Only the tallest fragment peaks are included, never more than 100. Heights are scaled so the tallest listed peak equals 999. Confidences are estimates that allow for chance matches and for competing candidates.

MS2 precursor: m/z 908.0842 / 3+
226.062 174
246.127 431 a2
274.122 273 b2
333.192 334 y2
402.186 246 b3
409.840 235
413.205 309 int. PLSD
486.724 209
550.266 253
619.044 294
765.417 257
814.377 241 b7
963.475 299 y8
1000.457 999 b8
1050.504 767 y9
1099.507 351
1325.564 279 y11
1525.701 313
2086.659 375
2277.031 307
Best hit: C(cam)IQPLSDWVVAQDC(cam)SGTNNMLWK (strong)
Molecular formula: C117H180N32O37S3
Calculated mass: 2721.2349 Da
Precursor error: -1.5 ppm
Bond coverage: 8 of 22
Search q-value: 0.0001
From protein: Lymphocyte antigen 75 (Ly75, Q60767)
Position in protein: 46-68
Taxon: Mus musculus
Residues whose order the peaks leave open: C1-I2, P4-D7, V9-Q12, D13-C14, G16-L21, W22-K23

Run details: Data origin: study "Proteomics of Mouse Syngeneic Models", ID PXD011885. The sample comes from Mus musculus. The sample: strain: 4T1; tumor type: breast cancer; extract: membrane-enriched fraction. Digestion: trypsin. Note that the data were acquired on Q Exactive with HCD fragmentation.